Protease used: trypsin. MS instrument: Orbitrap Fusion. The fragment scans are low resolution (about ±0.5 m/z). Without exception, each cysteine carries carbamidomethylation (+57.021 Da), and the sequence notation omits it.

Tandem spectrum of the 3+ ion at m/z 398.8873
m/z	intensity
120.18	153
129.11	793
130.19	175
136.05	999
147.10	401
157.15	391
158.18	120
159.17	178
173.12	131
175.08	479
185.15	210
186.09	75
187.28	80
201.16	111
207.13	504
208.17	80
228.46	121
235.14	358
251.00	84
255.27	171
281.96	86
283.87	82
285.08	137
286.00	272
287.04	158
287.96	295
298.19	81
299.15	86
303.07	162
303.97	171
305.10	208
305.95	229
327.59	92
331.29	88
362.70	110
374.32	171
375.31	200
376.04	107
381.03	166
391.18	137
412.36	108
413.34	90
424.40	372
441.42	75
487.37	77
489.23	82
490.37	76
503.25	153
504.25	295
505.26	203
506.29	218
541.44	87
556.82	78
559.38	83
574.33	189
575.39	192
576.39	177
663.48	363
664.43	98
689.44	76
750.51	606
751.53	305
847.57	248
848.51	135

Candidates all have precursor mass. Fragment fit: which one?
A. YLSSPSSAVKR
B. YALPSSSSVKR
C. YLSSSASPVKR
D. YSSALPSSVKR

B.

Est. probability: 99%
Fragment ions: 136.05 = Y immonium | 157.15 = y_1-H2O | 175.08 = y_1 | 207.13 = a_2 | 235.14 = b_2 | 376.04 = y_7^2+ | 424.40 = y_8^2+ | 489.23 = y_4 | 663.48 = y_6 | 664.43 = y_6 iso1 | 750.51 = y_7 | 751.53 = y_7 iso1 | 847.57 = y_8 | 848.51 = y_8 iso1